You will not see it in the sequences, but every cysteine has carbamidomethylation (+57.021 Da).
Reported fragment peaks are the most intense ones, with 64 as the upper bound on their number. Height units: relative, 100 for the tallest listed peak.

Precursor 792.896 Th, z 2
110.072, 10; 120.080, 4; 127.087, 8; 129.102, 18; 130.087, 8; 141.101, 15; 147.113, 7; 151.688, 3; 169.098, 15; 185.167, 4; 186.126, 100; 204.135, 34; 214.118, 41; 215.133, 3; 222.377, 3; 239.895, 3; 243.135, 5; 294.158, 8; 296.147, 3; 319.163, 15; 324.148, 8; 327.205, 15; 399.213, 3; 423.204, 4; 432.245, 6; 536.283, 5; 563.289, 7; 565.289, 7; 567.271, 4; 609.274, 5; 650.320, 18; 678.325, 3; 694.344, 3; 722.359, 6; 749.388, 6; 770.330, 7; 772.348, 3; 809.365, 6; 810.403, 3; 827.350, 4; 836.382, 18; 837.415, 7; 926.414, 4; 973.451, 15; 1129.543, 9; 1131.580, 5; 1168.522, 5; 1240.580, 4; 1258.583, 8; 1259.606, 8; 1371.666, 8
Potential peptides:
1. NVLEGVHWSMLDGK (prob. 0.99)
Chemical formula: C70H109N19O21S
Theoretical neutral mass: 1583.7766 Da
Matched intensity: 69%
Backbone bonds with an ion: 11 of 13
Protein match: PTS system sucrose-specific EIIBCA component (SP_1884, A0A0H2URK8)
Location: 131-144
Order taken from the database: N1-V2, G5-V6
Annotated peaks: H immonium at 110.072; y1-18 at 129.102; y1-17 at 130.087; y1 at 147.113; a2 at 186.126; y2 at 204.135; b2 at 214.118; LE internal at 243.135; GVH internal at 294.158; y3 at 319.163; b3 at 327.205; y4 at 432.245; y5 at 563.289; y6 at 650.320; b7 at 749.388; y7 at 836.382; y8 at 973.451; y10 at 1129.543; y11-18 at 1240.580; y11 at 1258.583; y12 at 1371.666

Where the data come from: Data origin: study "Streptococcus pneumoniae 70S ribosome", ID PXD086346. Sample origin: Streptococcus pneumoniae TIGR4. Conditions of this sample: strain: TIGR4; material: purified 70S ribosome; genotype: wild type; extract: in-gel trypsin digest, three gel slices. Proteolysis: trypsin. The data come from Q Exactive HF.